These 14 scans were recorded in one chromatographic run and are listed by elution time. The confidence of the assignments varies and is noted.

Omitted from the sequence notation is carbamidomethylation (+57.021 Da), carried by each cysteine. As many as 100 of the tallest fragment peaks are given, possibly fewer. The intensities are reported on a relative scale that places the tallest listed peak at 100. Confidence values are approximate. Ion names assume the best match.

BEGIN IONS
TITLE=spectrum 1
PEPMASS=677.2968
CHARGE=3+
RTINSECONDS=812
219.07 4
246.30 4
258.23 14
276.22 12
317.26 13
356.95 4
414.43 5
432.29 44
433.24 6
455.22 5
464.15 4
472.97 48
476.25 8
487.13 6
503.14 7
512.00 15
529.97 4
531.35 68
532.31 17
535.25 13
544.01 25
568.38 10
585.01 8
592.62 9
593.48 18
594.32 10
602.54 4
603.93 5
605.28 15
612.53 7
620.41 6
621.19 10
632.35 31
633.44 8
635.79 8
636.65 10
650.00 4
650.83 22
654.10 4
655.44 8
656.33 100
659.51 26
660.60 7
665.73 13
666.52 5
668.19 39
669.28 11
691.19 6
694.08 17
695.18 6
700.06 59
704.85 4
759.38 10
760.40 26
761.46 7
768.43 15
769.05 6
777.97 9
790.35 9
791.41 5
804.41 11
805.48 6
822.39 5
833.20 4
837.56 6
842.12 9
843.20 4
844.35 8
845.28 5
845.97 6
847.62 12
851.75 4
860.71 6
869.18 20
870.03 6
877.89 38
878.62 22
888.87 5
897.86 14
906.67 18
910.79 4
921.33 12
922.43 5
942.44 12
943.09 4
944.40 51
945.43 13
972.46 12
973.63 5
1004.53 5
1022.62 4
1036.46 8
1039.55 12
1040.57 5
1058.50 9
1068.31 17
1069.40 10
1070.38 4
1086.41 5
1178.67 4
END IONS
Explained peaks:
y2: 276.22
y4: 476.25
y5: 605.28
y7: 790.35
y8: 847.62
y9: 944.40
y9++: 472.97
y10: 1058.50
y10++: 529.97
y13++: 700.06
y14++: 768.43
y15++: 842.12
y16++: 906.67
b2: 219.07
b5: 632.35
b7: 844.35
b8: 972.46
b9: 1086.41
b9++: 544.01
b10++: 592.62
b11++: 621.19
b14++: 777.97
b16++: 877.89
b17++: 942.44
y2-H2O: 258.23
b15-H2O++: 804.41
b5 isotope: 633.44
y7 isotope: 791.41
b7 isotope: 845.28
y9 isotope: 945.43
b8 isotope: 973.63
Hits:
1) AM[Oxidation]EFHPDKNPGNAEAEEK	fairly high, 90%
Monoisotopic mass: 2028.8847 Da | Measured neutral mass: 2028.869 Da | Order taken from the database: A1-M2, P6-D7, N12-A13, A15-E16

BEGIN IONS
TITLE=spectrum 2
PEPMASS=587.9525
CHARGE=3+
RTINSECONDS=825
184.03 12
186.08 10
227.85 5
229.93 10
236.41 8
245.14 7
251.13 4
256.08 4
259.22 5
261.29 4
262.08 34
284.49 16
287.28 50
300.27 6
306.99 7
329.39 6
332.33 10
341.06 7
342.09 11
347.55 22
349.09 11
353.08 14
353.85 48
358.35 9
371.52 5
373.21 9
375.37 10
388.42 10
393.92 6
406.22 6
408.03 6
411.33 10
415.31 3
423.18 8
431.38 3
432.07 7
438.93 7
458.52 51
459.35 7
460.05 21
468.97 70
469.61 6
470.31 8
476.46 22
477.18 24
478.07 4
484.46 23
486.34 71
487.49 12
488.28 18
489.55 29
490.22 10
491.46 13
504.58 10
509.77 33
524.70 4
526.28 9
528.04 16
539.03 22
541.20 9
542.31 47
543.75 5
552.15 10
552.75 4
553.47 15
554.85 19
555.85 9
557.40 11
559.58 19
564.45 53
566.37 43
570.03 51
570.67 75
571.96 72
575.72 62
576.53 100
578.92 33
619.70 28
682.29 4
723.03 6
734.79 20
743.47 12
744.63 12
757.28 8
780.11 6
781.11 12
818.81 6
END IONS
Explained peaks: none
Hits: not identified
Measured neutral mass: 1760.836 Da

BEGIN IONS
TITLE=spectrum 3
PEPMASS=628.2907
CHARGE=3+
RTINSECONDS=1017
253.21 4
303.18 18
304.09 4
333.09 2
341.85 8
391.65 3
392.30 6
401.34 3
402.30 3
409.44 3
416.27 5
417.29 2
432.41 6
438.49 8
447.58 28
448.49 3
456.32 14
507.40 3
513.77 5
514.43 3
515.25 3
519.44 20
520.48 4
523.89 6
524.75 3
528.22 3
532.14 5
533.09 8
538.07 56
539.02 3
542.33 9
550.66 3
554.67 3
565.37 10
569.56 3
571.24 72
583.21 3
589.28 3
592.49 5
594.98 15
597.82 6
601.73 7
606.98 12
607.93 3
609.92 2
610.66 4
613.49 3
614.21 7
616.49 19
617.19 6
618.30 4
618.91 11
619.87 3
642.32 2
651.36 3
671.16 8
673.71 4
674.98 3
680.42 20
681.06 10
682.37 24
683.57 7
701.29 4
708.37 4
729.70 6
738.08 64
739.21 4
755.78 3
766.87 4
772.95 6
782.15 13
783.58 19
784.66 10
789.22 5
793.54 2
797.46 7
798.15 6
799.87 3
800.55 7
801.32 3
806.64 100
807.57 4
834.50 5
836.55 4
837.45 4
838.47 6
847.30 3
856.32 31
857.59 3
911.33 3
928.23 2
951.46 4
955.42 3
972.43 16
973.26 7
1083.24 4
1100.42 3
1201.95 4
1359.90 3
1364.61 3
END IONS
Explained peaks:
y2: 303.18
y3: 432.41
y4: 519.44
y5: 682.37
y5++: 341.85
y6: 783.58
y7: 911.33
y7++: 456.32
y8++: 513.77
y10++: 606.98
y11++: 680.42
y12++: 738.08
y13++: 806.64
y13+++: 538.07
y14++: 856.32
y14+++: 571.24
y15+++: 594.98
b6: 671.16
b9: 972.43
b10: 1100.42
b12: 1364.61
y4 isotope: 520.48
y6 isotope: 784.66
b9 isotope: 973.26
Hits:
1) TAVHDFEGDQTYSEKR	high, 99%
Monoisotopic mass: 1881.8493 Da | Species: Anaerotignum neopropionicum | Measured neutral mass: 1881.850 Da | Order taken from the database: E7-G8, K15-R16

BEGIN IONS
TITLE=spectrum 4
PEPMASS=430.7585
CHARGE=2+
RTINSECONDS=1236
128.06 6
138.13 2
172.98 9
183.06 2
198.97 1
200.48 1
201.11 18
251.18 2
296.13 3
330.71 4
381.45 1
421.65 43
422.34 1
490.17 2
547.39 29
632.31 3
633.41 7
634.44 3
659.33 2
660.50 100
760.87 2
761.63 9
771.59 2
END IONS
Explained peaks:
y5: 547.39
y6: 660.50
y6++: 330.71
b2: 201.11
b3-H2O: 296.13
a2: 172.98
p-H2O++: 421.65
Hits:
1) LSIAELSK	low, 60%
2) other	low, 40%
Measured neutral mass: 859.502 Da

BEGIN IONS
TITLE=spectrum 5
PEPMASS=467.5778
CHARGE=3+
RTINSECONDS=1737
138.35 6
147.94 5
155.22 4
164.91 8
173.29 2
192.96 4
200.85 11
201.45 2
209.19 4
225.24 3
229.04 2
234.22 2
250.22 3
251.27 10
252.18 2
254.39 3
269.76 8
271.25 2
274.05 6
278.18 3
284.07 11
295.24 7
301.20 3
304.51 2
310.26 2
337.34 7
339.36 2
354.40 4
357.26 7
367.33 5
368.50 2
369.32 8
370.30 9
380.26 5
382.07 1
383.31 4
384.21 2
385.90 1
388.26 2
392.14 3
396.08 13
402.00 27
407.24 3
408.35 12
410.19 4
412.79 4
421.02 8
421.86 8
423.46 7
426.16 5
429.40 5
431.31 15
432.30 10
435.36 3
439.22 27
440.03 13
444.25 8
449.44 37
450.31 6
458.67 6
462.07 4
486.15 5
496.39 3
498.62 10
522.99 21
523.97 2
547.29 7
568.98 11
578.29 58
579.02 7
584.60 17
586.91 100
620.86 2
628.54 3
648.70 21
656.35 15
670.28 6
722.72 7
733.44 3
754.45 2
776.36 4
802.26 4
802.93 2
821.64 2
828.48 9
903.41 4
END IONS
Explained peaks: none
Hits: no reliable match
Measured neutral mass: 1399.712 Da

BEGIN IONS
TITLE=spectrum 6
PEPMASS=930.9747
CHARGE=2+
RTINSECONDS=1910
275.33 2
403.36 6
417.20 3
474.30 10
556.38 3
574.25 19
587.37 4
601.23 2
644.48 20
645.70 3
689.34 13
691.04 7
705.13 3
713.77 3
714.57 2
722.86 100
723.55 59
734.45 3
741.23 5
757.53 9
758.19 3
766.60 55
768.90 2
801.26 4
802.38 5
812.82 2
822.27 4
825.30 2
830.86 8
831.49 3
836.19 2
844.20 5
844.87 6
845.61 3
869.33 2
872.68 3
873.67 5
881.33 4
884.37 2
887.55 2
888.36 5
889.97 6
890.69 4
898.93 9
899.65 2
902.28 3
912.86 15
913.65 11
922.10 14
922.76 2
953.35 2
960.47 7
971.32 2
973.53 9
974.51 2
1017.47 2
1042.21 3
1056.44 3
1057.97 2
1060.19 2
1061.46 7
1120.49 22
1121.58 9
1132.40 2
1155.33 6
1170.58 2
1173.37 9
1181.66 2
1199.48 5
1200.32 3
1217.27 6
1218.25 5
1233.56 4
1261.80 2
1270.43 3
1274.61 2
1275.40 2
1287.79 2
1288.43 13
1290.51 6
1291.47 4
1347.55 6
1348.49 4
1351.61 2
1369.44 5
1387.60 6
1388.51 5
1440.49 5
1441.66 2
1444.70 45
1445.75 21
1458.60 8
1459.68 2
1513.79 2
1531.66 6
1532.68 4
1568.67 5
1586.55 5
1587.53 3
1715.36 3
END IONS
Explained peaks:
y3: 275.33
y5: 403.36
y6: 474.30
y7: 587.37
y8: 644.48
y9: 757.53
y11: 973.53
y12: 1120.49
y13: 1233.56
y14: 1290.51
y15: 1347.55
y16: 1444.70
y16++: 722.86
y17: 1531.66
y17++: 766.60
y18++: 830.86
b4: 417.20
b8: 741.23
b9: 888.36
b10: 1017.47
b13: 1274.61
b14: 1387.60
b15: 1458.60
y17-H2O: 1513.79
b12-H2O: 1199.48
b17-H2O: 1568.67
p-H2O++: 922.10
y11 isotope: 974.51
y12 isotope: 1121.58
b12-H2O isotope: 1200.32
y14 isotope: 1291.47
y15 isotope: 1348.49
b14 isotope: 1388.51
y16 isotope: 1445.75
b15 isotope: 1459.68
y17 isotope: 1532.68
Hits:
1) VTESPGGLM[Oxidation]ESLGLAGAGAK	high, 99%
Monoisotopic mass: 1859.9299 Da | Species: Acetobacterium wieringae | Measured neutral mass: 1859.935 Da | Order taken from the database: V1-T2, G16-A17, G18-K20

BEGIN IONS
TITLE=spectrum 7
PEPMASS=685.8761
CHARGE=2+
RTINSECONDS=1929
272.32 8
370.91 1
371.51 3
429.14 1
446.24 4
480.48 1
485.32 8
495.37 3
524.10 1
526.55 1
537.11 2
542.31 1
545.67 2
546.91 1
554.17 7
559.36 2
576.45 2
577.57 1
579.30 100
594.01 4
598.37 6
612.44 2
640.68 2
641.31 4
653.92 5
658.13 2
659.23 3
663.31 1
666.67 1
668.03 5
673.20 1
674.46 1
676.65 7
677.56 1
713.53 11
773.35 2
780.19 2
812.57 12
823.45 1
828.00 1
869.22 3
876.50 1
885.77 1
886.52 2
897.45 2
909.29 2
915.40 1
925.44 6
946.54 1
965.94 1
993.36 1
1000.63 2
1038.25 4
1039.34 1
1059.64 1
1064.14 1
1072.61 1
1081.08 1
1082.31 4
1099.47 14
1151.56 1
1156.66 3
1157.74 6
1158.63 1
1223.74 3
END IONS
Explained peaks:
y2: 272.32
y3: 371.51
y4: 485.32
y5: 598.37
y6: 713.53
y7: 812.57
y8: 925.44
y10++: 594.01
b4: 446.24
b7: 773.35
b8: 886.52
b10: 1099.47
b6-NH3: 641.31
Hits:
1) IANM[Oxidation]LVDINVPR	high, 99%
Monoisotopic mass: 1369.7388 Da | Species: Acetobacterium wieringae | Measured neutral mass: 1369.738 Da | Order taken from the database: I1-A2, N3-M4, P11-R12

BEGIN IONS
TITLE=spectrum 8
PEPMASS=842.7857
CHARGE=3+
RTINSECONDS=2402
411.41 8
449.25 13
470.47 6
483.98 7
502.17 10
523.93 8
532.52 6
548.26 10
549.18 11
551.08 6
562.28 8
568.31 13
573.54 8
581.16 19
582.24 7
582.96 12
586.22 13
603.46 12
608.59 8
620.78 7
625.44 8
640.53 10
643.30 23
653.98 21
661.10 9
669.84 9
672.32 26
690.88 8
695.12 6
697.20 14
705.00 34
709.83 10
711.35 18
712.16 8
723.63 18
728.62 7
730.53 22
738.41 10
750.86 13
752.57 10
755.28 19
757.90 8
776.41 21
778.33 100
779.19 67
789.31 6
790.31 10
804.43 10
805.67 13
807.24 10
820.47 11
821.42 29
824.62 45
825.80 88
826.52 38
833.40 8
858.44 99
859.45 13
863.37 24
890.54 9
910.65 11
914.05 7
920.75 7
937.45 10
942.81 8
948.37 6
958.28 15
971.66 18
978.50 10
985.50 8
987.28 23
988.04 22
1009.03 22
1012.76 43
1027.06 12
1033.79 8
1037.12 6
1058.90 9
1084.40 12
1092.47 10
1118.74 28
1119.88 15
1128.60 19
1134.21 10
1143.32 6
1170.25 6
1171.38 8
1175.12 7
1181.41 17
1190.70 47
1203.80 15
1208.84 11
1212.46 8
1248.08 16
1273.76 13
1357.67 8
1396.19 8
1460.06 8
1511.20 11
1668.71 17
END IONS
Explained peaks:
y8: 858.44
y9: 971.66
y10: 1118.74
y21+++: 790.31
b11: 1208.84
b12++: 640.53
b13++: 705.00
b14++: 778.33
b17++: 948.37
b21++: 1134.21
b22++: 1190.70
b8-H2O: 821.42
y8 isotope: 859.45
y10 isotope: 1119.88
Hits:
1) TGLAPVYHIQQAEFLPESDAVLK	fairly high, 85%
2) other	very low, 15%
Monoisotopic mass: 2525.3166 Da | Species: Acetobacterium wieringae | Measured neutral mass: 2525.335 Da | Order taken from the database: T1-G2, L3-Q11, P16-E17, S18-V21

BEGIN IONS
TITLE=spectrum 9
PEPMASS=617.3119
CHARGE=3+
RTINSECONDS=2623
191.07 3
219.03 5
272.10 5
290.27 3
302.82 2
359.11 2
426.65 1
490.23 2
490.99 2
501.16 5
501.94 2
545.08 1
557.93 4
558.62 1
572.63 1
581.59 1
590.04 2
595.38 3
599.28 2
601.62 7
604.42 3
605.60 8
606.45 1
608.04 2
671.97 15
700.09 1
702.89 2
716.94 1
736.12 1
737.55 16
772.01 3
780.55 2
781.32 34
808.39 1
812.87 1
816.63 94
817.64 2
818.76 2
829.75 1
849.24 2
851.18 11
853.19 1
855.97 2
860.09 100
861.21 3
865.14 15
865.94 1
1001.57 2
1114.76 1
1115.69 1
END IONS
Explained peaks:
y5: 604.42
y10++: 557.93
y12++: 671.97
y13++: 737.55
y16++: 860.09
b2: 219.03
y11-H2O++: 605.60
y16-H2O++: 851.18
a2: 191.07
a6: 595.38
y14++ or b15++: 781.32
y7 or y15++: 816.63
Hits:
1) MSASMDLIGQVLGKEDR	high, 99%
Monoisotopic mass: 1848.9074 Da | Measured neutral mass: 1848.914 Da | Order taken from the database: A3-S4, D6-L7, I8-L12, G13-R17

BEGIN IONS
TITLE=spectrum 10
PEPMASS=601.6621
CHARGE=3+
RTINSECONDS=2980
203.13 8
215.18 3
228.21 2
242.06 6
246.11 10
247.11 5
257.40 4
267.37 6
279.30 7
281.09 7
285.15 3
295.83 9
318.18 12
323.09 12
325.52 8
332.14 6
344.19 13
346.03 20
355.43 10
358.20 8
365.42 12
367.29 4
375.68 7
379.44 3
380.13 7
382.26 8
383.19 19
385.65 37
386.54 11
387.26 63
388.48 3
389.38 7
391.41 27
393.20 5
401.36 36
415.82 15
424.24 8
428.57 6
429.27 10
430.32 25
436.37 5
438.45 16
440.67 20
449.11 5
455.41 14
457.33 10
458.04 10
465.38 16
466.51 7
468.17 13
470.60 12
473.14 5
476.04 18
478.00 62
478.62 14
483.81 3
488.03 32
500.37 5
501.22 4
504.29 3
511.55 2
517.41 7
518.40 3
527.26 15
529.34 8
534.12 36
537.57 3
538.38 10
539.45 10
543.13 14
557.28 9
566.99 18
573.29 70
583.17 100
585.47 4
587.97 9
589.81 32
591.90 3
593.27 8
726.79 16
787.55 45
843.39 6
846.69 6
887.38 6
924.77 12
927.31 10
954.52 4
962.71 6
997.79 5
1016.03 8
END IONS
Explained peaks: none
Hits: none found
Measured neutral mass: 1801.964 Da

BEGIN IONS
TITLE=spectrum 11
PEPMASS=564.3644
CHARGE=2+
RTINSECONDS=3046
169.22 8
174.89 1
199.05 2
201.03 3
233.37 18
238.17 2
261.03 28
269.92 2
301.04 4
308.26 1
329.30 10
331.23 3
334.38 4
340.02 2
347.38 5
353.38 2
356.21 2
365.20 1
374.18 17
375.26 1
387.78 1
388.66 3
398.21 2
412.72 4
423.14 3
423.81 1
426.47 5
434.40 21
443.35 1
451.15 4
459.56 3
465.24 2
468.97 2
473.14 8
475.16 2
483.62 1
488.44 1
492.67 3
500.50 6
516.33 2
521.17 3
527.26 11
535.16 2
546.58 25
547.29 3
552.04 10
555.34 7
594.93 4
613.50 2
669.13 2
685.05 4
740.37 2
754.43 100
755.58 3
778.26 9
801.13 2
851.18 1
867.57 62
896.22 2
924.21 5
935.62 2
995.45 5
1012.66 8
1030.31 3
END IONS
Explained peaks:
y7++: 329.30
y8: 754.43
y9: 867.57
y9++: 434.40
b2: 261.03
b3: 374.18
b7: 740.37
p-H2O++: 555.34
b3 isotope: 375.26
y8 isotope: 755.58
Hits:
1) FLLPVVAALGK	medium, 80%
2) other	very low, 20%
Measured neutral mass: 1126.714 Da

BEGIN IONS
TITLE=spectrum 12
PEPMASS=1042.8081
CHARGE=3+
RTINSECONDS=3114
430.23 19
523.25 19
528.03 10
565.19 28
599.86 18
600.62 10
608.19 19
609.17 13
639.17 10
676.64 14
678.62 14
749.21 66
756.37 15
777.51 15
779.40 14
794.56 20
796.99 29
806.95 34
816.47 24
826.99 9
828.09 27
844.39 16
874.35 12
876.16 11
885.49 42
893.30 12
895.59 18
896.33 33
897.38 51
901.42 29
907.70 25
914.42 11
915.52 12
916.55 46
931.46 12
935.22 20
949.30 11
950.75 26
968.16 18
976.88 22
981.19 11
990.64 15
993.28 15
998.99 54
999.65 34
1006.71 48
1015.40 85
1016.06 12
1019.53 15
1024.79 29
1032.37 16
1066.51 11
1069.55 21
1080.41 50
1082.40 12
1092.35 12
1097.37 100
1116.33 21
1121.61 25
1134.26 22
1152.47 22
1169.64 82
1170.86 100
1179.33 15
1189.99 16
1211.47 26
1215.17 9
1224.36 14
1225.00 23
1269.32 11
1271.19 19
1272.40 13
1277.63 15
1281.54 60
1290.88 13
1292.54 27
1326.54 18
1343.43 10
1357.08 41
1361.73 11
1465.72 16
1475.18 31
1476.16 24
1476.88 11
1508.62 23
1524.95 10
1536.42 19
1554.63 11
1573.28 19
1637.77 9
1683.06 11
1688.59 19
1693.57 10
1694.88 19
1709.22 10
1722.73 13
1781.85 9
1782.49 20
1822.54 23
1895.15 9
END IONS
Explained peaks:
y5: 565.19
y7: 749.21
y8: 896.33
y11: 1211.47
y14++: 777.51
y15++: 828.09
y16++: 885.49
y17++: 950.75
y18++: 1015.40
y20++: 1121.61
y24++: 1357.08
b7: 756.37
b10: 1097.37
b15: 1688.59
b16++: 901.42
b18++: 1016.06
b19++: 1080.41
b22++: 1225.00
b23++: 1281.54
b6-H2O: 639.17
y9-H2O or b17-H2O++: 949.30
Hits:
1) ANIDDQVELVEMDTDINDEAFALAM[Oxidation]AEK	fairly high, 90%
Monoisotopic mass: 3125.4057 Da | Species: Acetobacterium wieringae | Measured neutral mass: 3125.402 Da | Order taken from the database: A1-D4, D5-V7, L9-V10, A24-K28

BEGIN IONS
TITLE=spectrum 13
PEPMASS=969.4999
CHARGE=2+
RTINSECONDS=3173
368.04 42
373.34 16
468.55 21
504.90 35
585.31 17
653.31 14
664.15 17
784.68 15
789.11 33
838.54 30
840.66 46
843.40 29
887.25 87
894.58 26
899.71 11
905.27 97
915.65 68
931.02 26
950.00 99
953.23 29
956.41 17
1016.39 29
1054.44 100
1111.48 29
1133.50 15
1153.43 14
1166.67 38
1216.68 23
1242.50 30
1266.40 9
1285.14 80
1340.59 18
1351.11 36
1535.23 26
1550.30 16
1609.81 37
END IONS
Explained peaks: none
Hits: no reliable match
Measured neutral mass: 1936.985 Da

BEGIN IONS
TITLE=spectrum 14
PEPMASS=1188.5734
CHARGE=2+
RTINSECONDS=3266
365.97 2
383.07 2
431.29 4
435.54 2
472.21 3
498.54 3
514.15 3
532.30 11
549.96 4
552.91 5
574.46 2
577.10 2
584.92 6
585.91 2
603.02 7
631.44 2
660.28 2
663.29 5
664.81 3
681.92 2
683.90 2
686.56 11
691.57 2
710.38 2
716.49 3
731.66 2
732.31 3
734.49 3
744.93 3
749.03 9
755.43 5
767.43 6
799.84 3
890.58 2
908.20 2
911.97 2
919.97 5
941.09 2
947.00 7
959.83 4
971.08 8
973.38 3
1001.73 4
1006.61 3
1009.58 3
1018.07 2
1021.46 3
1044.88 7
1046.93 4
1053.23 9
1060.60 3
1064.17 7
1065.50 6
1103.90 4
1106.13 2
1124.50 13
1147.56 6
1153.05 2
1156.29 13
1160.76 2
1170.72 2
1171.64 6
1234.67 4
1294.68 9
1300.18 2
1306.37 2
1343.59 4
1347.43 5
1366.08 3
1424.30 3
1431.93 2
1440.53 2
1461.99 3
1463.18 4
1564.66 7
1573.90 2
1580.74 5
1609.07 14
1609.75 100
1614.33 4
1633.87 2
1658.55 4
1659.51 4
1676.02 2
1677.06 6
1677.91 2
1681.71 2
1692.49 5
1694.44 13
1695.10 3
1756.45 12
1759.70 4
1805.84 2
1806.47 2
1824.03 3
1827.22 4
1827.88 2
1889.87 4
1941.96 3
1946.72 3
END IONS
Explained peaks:
y8: 1009.58
y9: 1124.50
y11: 1294.68
y14: 1609.75
y15: 1756.45
y16: 1827.88
y17: 1941.96
y18++: 1053.23
y20++: 1153.05
b7: 767.43
b16: 1694.44
b5-NH3: 532.30
b10-NH3: 1065.50
b15-NH3: 1564.66
b17-H2O: 1805.84
Hits:
1) ASIYNAM[Oxidation]PM[Oxidation]AGIDTLIEFMQK	high, 99%
Monoisotopic mass: 2375.1211 Da | Species: Acetobacterium wieringae | Measured neutral mass: 2375.132 Da | Order taken from the database: S2-I3, P8-A10, G11-I12, T14-I16, E17-K21

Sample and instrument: The study covers Acetobacterium wieringae and Anaerotignum neopropionicum DSM 3847. Recorded for this sample: strain: Acetobacterium wieringae strain JM + Anaerotignum neopropionicum DSM 3847; material: cell pellet; treatment: carbon monoxide with 20 mM acetate; medium: basal medium with 1 mM formate, 0.1 g/L yeast extract, 20 mM acetate, CO/N2/CO2 (50:30:20) headspace; time: day 15; extract: SDS lysate, in-gel trypsin digest; fraction: gel slice 2. Cleaved with trypsin. Data were collected with CID fragmentation on LTQ Orbitrap. Fragments were measured at unit resolution, so match them within 0.5 m/z.